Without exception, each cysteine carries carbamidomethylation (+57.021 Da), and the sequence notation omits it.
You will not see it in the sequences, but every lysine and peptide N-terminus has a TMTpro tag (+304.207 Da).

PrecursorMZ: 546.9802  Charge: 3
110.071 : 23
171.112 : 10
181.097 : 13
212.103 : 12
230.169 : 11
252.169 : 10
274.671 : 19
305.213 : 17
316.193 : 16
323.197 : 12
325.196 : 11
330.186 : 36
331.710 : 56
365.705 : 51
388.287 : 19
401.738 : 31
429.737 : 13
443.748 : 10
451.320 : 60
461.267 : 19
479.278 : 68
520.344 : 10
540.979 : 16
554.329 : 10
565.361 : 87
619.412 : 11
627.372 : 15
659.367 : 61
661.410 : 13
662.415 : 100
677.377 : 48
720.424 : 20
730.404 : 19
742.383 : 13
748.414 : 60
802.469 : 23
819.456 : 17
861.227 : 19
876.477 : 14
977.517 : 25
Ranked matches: {"SSPTAAGTPNK": "99%"}
Mods: only the fixed ones; Bonds covered: 8 of 10; Protein: Caldesmon (CALD1, Q05682); Position in protein: 723-733; Organism: Homo sapiens; Specificity: one end was not made by the enzyme; Residues the ladder does not order: S1-S2, P3-T4
Fragment assignments:
ion	m/z
y1 +K	451.320
y2 +N	565.361
y3 +P	662.415
y3(2+)	331.710
b2 +SS	479.278
b4 +PT	677.377
b5 +A	748.414
b6 +A	819.456
b7 +G	876.477
b8 +T	977.517
y2-NH3(2+)	274.671
y3-NH3(2+)	323.197
y5-H2O	802.469
y5-H2O(2+)	401.738
b2-H2O	461.267
b4-H2O	659.367
b5-H2O	730.404
a5	720.424
prec-H2O(3+)	540.979
int(PN)	212.103
intact tag	305.213

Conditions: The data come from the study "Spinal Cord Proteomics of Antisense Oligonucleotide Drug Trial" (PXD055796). The sample was obtained from Homo sapiens. Recorded for this sample: run type: fraction series; material: spinal cord tissue; extract: high-pH reversed-phase peptide fraction; fraction: 86. Peptides were produced with trypsin as the protease. Precursors were fragmented using HCD; instrument: Orbitrap Astral.